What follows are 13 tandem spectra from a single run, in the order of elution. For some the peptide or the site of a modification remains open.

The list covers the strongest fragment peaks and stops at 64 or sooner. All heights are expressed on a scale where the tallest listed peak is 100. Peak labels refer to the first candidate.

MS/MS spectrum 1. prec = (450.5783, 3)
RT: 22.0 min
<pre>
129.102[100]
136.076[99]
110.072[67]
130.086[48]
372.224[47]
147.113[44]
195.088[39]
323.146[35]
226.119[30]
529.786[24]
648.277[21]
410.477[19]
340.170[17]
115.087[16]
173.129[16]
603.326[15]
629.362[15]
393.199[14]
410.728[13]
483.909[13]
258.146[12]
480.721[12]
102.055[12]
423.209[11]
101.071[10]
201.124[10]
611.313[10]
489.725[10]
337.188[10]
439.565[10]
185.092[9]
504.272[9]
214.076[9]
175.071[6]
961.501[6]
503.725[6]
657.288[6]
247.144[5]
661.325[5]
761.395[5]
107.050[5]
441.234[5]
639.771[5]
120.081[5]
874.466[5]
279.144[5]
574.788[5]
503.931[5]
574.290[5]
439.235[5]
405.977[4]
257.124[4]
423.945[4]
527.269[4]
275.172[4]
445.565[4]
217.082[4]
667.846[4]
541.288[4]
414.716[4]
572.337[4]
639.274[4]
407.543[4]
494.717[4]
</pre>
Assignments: {"129.102": "y1-H2O", "130.086": "y1-NH3", "136.076": "imm. Y", "147.113": "y1", "529.786": "y10^2", "611.313": "y11^2", "761.395": "y7", "874.466": "y8", "961.501": "y9"}
Likeliest peptide: KYPSLANRN[+0.9840]GTK
Est. probability: 0.80
Runners-up: KYPSLAN[+0.9840]RNGTK 0.15
The site of the modification is ambiguous.

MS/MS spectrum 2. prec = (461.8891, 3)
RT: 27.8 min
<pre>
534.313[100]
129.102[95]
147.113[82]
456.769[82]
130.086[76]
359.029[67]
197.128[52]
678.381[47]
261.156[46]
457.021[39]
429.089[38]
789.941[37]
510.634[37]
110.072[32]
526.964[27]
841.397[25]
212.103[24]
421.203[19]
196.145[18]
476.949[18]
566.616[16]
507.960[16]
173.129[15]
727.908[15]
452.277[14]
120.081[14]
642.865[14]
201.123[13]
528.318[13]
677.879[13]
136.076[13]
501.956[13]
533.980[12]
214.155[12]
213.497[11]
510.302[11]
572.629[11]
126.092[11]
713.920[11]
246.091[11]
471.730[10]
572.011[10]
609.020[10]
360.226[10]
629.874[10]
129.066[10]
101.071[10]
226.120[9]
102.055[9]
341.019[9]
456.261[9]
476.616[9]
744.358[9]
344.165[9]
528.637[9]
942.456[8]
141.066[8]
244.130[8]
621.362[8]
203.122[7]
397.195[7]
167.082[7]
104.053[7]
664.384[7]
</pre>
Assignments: {"101.071": "imm. Q", "104.053": "imm. M", "110.072": "imm. H", "129.102": "y1-H2O", "130.086": "y1-NH3", "147.113": "y1", "212.103": "b2", "344.165": "y6^2", "421.203": "y8^2", "471.730": "y9^2", "841.397": "y8", "942.456": "y9"}
Likeliest peptide: PNMVTPGHACTQK
Est. probability: 0.98
Explained intensity: 28%
Backbone bonds with an ion: 5 of 12
Residues whose order the peaks leave open: P1-N2, M3-V4, P6-G7, H8-Q12

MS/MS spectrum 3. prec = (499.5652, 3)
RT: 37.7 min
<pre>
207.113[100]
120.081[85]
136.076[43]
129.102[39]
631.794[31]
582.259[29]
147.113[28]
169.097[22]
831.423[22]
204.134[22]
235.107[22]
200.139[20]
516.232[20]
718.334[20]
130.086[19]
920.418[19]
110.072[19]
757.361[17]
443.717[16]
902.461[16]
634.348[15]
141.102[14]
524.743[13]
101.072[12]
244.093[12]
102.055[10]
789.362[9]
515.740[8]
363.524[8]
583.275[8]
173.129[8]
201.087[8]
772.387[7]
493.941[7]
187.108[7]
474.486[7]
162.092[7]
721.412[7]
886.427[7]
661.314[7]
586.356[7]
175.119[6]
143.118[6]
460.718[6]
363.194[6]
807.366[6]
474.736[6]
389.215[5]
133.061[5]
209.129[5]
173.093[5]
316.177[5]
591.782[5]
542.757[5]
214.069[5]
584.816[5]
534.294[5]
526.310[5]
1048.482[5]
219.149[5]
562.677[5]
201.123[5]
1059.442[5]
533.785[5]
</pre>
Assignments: {"101.072": "imm. Q", "120.081": "imm. F", "129.102": "y1-H2O", "130.086": "y1-NH3", "136.076": "imm. Y", "147.113": "y1", "187.108": "y2-NH3", "204.134": "y2", "207.113": "a2", "235.107": "b2", "244.093": "internal-DQ", "460.718": "y8^2", "515.740": "y9-H2O^2", "516.232": "y9-NH3^2", "524.743": "y9^2", "582.259": "y10^2", "631.794": "y11^2", "757.361": "y7", "920.418": "y8", "1048.482": "y9"}
Likeliest peptide: SFVDQYGQRD[-18.0106]DGK
Est. probability: 0.45
Runners-up: SFVDQYGQRDD[-18.0106]GK 0.40
The site of the modification is ambiguous.

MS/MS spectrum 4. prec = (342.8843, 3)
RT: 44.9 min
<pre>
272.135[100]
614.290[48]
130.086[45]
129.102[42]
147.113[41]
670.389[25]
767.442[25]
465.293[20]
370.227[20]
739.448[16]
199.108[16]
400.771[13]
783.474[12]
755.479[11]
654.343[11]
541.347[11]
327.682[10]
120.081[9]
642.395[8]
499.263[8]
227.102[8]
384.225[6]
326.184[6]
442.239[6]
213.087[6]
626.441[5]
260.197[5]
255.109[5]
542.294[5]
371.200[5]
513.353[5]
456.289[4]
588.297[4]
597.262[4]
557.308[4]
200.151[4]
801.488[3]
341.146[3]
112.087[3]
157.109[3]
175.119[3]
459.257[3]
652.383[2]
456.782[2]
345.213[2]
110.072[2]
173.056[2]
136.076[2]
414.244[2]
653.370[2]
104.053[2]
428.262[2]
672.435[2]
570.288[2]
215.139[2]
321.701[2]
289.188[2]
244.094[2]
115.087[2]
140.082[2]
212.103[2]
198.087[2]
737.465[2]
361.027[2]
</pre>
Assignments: {"112.087": "imm. R-NH3", "129.102": "y1-H2O", "130.086": "y1-NH3", "147.113": "y1", "199.108": "a2", "227.102": "b2", "260.197": "y2", "327.682": "b6^2", "384.225": "b7^2", "400.771": "y7^2", "428.262": "internal-IRTG", "456.289": "y8-H2O^2", "456.782": "y8-NH3^2", "465.293": "y8^2", "739.448": "a7", "767.442": "b7"}
Likeliest peptide: PEIRTGLIK
Est. probability: 0.95
Explained intensity: 41%
Backbone bonds with an ion: 5 of 8
Peptide ends: one end was not made by the enzyme
Residues whose order the peaks leave open: I3-G6

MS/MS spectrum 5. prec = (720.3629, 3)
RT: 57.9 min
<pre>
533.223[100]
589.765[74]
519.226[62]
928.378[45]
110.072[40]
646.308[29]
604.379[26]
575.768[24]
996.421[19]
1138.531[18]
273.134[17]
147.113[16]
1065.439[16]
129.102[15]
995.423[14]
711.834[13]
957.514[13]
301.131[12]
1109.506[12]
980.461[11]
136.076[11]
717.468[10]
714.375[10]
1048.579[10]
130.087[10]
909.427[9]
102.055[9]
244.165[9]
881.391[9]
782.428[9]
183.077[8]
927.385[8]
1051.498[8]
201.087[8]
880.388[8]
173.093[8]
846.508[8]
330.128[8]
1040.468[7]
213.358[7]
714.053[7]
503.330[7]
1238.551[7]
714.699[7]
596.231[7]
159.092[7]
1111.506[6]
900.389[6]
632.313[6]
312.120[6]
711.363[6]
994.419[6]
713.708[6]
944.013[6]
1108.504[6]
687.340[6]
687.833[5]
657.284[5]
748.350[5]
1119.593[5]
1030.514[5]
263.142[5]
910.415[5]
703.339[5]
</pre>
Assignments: {"102.055": "imm. E", "110.072": "imm. H", "129.102": "y1-H2O", "130.087": "y1-NH3", "136.076": "imm. Y", "147.113": "y1", "312.120": "b3-H2O", "330.128": "b3", "503.330": "y4", "596.231": "b5", "604.379": "y5", "657.284": "b12^2", "687.340": "y18^3", "717.468": "y6", "782.428": "y14^2", "846.508": "y7", "927.385": "b8", "1030.514": "y18^2", "1040.468": "b9", "1048.579": "y9", "1111.506": "b10", "1119.593": "y10"}
Likeliest peptide: VN[+0.9840]DEHPAYLASDEITTVRK
Est. probability: 0.98
Explained intensity: 26%
Backbone bonds with an ion: 11 of 18
Residues whose order the peaks leave open: N2-D3, E4-H5, P6-Y8, S11-D12, T16-R18

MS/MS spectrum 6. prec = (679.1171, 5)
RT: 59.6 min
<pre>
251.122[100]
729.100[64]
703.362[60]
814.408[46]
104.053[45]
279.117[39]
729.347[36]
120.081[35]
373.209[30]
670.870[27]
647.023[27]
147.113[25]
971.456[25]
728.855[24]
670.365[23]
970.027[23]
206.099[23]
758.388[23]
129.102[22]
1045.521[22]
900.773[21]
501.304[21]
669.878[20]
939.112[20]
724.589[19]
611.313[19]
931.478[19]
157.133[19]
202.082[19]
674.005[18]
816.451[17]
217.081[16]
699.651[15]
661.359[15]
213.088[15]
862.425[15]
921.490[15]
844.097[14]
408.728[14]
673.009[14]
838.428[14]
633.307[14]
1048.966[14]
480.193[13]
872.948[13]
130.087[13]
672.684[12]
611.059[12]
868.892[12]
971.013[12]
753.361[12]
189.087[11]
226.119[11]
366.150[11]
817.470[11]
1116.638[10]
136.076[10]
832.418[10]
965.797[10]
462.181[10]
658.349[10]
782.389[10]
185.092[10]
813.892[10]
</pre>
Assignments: {"104.053": "imm. M", "120.081": "imm. F", "129.102": "y1-H2O", "130.087": "y1-NH3", "147.113": "y1", "185.092": "internal-SP", "189.087": "internal-TS", "202.082": "internal-SN", "213.088": "internal-PD", "251.122": "a2", "279.117": "b2", "366.150": "b3", "373.209": "y3", "408.728": "y7^2", "462.181": "b4-H2O", "480.193": "b4", "501.304": "y4", "703.362": "y6", "758.388": "y20^3", "814.408": "y22^3", "816.451": "y7", "862.425": "y24^3", "900.773": "y25^3", "931.478": "y8", "939.112": "y26^3", "971.456": "y27^3", "1045.521": "y9"}
Likeliest peptide: MFSNPDN[+0.9840]GSPAMTHRNLTSSSLNDISDKPEK
Est. probability: 0.70
Runners-up: MFSNPDNGSPAMTHRN[+0.9840]LTSSSLNDISDKPEK 0.20
The site of the modification is ambiguous.

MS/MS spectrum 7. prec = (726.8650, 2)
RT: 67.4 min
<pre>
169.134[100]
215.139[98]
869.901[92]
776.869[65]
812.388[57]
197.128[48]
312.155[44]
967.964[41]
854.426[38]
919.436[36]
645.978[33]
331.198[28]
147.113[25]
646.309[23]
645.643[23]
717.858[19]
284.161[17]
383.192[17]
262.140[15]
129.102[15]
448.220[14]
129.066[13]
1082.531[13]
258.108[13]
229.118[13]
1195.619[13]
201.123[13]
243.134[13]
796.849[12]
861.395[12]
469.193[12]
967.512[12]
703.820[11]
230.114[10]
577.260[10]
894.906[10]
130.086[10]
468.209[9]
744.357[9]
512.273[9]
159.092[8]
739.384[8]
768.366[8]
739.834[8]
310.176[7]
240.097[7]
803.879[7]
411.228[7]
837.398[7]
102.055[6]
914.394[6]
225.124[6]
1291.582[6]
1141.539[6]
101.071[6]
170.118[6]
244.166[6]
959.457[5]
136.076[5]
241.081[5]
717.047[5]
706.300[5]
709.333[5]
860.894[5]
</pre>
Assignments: {"101.071": "a1", "102.055": "imm. E", "129.102": "y1-H2O", "130.086": "y1-NH3", "136.076": "imm. Y", "147.113": "y1", "230.114": "a2", "240.097": "b2-H2O", "241.081": "b2-NH3", "258.108": "b2", "310.176": "y2", "411.228": "y3", "468.209": "b4-H2O", "469.193": "b4-NH3", "512.273": "y4", "717.858": "precursor-H2O^2", "837.398": "y7-NH3", "854.426": "y7", "967.512": "y8", "1082.531": "y9", "1195.619": "y10"}
Likeliest peptide: QELDINN[+0.9840]ITTYK
Est. probability: 0.60
Runners-up: QELDIN[+0.9840]NITTYK 0.40
The site of the modification is ambiguous.

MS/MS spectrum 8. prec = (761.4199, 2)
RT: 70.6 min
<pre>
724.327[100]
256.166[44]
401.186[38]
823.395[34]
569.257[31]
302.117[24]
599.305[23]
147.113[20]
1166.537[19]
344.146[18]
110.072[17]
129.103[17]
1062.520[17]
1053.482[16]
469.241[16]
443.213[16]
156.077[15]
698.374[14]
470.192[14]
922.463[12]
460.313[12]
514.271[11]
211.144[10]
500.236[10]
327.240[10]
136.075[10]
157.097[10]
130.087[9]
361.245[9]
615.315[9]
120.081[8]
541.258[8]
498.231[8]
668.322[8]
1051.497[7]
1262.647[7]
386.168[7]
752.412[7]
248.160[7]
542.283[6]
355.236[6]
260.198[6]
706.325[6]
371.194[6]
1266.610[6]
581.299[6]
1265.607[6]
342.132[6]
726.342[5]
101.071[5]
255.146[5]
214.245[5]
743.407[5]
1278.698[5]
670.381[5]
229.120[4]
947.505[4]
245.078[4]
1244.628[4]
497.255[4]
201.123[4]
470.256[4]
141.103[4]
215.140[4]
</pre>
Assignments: {"129.103": "y1-H2O", "130.087": "y1-NH3", "136.075": "imm. Y", "147.113": "y1", "260.198": "y2", "460.313": "y4", "497.255": "b5-H2O", "498.231": "b5-NH3", "752.412": "precursor-H2O^2", "947.505": "b9", "1062.520": "b10", "1244.628": "b12-H2O", "1262.647": "b12", "1278.698": "y12"}
Likeliest peptide: SRPSSVYGLDLSIK
Est. probability: 0.85
Explained intensity: 16%
Backbone bonds with an ion: 5 of 13
Peptide ends: one end was not made by the enzyme
Residues whose order the peaks leave open: S1-R2, P3-L9, L11-S12

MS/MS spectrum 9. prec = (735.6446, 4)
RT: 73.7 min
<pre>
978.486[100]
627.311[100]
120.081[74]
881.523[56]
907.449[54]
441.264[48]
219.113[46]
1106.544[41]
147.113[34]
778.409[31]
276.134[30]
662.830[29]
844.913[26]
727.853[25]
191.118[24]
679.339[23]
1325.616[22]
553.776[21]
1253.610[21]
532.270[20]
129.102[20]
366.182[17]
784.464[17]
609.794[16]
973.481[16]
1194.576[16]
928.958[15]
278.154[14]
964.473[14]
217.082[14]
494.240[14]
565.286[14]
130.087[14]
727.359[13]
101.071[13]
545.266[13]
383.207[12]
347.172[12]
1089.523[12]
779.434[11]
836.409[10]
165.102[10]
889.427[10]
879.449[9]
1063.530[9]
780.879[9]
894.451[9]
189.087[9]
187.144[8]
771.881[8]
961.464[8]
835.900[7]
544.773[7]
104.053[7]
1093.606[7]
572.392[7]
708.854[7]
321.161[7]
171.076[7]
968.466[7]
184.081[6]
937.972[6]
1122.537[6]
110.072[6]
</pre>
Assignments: {"101.071": "imm. Q", "110.072": "imm. H", "120.081": "imm. F", "129.102": "y1-H2O", "130.087": "y1-NH3", "147.113": "y1", "441.264": "y8^2", "572.392": "y5", "708.854": "b12^2", "771.881": "b14-H2O^2", "780.879": "b14^2", "784.464": "y7", "835.900": "b15-H2O^2", "836.409": "b15-NH3^2", "844.913": "b15^2", "881.523": "y8", "894.451": "b16^2", "928.958": "b17-H2O^2", "937.972": "b17^2", "964.473": "b18-H2O^2", "973.481": "b18^2"}
Likeliest peptide: ERFSLYQHQGGLGSQVSALPPN[+0.9840]GLVRK
Est. probability: 0.85
Explained intensity: 32%
Backbone bonds with an ion: 10 of 26
Residues whose order the peaks leave open: E1-L12, G13-S14, P21-N22, G23-R26

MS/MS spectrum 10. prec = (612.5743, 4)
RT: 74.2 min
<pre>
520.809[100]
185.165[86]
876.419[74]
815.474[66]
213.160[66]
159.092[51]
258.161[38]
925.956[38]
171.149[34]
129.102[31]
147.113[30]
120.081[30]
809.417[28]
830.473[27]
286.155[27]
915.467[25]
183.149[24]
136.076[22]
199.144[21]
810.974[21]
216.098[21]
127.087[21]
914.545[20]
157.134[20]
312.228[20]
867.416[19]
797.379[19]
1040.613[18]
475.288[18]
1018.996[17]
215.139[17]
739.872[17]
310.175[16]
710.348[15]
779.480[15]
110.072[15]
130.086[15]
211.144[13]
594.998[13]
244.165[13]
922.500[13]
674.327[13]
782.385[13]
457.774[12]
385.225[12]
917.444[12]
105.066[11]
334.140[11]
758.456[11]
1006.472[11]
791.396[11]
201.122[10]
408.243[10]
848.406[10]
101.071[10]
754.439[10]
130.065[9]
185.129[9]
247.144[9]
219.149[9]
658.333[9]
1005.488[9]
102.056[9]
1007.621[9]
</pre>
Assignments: {"101.071": "imm. Q", "102.056": "imm. E", "110.072": "imm. H", "129.102": "y1-H2O", "130.086": "y1-NH3", "147.113": "y1", "159.092": "imm. W", "185.165": "a2", "213.160": "b2", "216.098": "internal-TGG", "312.228": "b3", "385.225": "internal-VVW", "475.288": "y5", "658.333": "b18^3", "739.872": "y14^2", "797.379": "y15^2", "867.416": "y17-H2O^2", "876.419": "y17^2", "917.444": "y18-NH3^2", "925.956": "y18^2", "1018.996": "y19^2"}
Likeliest peptide: IVVVWVGTN[+0.9840]NHSHTAEQVTGGIK
Est. probability: 0.70
Runners-up: IVVVWVGTNN[+0.9840]HSHTAEQVTGGIK 0.15
The site of the modification is ambiguous.

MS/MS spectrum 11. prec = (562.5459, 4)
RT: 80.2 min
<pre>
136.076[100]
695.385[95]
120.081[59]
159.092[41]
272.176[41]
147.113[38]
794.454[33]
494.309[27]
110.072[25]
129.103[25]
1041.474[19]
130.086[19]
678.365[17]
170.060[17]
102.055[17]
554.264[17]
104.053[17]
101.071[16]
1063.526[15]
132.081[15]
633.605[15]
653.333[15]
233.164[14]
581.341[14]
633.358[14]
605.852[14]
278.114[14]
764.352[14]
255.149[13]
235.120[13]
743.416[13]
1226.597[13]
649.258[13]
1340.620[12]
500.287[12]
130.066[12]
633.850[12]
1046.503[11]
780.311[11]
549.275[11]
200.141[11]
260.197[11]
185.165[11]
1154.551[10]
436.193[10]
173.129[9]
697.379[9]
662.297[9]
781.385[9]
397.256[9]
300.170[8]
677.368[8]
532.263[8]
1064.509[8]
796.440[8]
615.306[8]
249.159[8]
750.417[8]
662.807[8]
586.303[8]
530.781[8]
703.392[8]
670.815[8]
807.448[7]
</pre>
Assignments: {"102.055": "imm. E", "110.072": "imm. H", "129.103": "y1-H2O", "130.086": "y1-NH3", "136.076": "imm. Y", "147.113": "y1", "159.092": "imm. W", "235.120": "internal-HP", "260.197": "y2", "272.176": "a2", "278.114": "internal-YN", "300.170": "b2", "397.256": "y3", "436.193": "internal-NSPH", "494.309": "y4", "532.263": "b9^2", "581.341": "y5", "662.297": "b11-NH3^2", "670.815": "b11^2", "677.368": "y6-H2O", "678.365": "y6-NH3", "695.385": "y6", "794.454": "y7", "1063.526": "b9", "1226.597": "b10", "1340.620": "b11"}
Likeliest peptide: WILEHPESAYNLVNSPHLK
Est. probability: 0.99
Explained intensity: 56%
Backbone bonds with an ion: 11 of 18
Residues whose order the peaks leave open: W1-I2, L3-A9

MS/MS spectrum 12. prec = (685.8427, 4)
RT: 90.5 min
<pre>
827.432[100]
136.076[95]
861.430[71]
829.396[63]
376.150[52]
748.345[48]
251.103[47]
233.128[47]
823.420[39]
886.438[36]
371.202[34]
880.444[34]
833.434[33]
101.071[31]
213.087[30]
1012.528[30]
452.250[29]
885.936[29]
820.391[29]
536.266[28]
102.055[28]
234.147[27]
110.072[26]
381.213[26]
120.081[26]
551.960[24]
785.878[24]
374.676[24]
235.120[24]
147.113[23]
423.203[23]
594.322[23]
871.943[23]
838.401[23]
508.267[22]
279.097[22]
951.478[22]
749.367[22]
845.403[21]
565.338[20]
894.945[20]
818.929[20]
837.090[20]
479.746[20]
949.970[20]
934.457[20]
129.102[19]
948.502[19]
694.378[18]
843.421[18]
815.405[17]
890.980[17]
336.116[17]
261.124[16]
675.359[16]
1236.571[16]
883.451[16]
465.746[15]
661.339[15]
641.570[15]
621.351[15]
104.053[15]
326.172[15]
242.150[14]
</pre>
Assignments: {"101.071": "imm. Q", "102.055": "a1", "104.053": "imm. M", "120.081": "imm. F", "129.102": "y1-H2O", "147.113": "y1", "213.087": "b2-H2O", "234.147": "y2", "326.172": "b3-H2O", "371.202": "internal-RVD", "381.213": "y3", "452.250": "y4", "565.338": "y5", "694.378": "y6", "785.878": "b13-H2O^2", "823.420": "y7", "829.396": "b14-H2O^2", "837.090": "y21^3", "838.401": "b14^2", "885.936": "b15-H2O^2", "886.438": "b15-NH3^2", "894.945": "b15^2", "934.457": "y8-NH3", "949.970": "b16-H2O^2", "951.478": "y8"}
Likeliest peptide: ETLMRVDLENRCQSLQEELAFSK via the M+1 peak
Est. probability: 0.98
Explained intensity: 37%
Backbone bonds with an ion: 10 of 22
Residues whose order the peaks leave open: E1-T2, L3-S14

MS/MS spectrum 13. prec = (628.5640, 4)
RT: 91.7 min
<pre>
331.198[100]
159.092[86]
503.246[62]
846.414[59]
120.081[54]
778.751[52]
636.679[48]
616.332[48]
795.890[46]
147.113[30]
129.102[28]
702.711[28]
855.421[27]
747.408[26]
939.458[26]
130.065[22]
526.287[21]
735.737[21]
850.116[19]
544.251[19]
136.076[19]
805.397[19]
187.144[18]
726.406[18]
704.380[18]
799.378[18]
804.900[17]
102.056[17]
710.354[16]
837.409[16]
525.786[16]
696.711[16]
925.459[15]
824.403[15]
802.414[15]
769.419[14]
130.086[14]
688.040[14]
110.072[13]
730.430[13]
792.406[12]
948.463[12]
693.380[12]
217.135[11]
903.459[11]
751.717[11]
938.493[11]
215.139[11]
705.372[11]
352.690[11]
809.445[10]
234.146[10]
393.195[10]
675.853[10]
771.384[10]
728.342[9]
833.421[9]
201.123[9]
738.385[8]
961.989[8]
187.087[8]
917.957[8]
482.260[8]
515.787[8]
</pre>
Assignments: {"102.056": "a1", "120.081": "imm. F", "129.102": "y1-H2O", "130.086": "y1-NH3", "136.076": "imm. Y", "147.113": "y1", "159.092": "imm. W", "234.146": "y2", "331.198": "y3", "393.195": "y7-NH3^2", "503.246": "y5", "544.251": "b4-H2O", "616.332": "y6", "702.711": "y18^3", "728.342": "b6-H2O", "738.385": "b12-H2O^2", "751.717": "y19^3", "792.406": "internal-PYRIFN[+0.9840]", "795.890": "b13-H2O^2", "799.378": "b7-H2O", "802.414": "y7", "804.900": "b13^2", "805.397": "b13^2 M+1", "846.414": "b14-H2O^2", "855.421": "b14^2", "903.459": "y8", "917.957": "y16-H2O^2", "939.458": "b15-H2O^2", "948.463": "b15^2"}
Likeliest peptide: EEFRPSAPYRIFN[+0.9840]TWLGDPSK
Est. probability: 0.80

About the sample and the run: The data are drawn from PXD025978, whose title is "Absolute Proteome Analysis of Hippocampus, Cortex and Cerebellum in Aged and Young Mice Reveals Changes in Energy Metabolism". The sample was taken from Mus musculus. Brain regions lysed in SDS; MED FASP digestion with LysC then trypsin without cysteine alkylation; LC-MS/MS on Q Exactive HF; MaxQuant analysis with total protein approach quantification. Conditions of this sample: strain: C57BL/10J; extract: SDS lysate, MED FASP LysC and trypsin digest. The sample was digested using trypsin. Instrument: Q Exactive HF, HCD.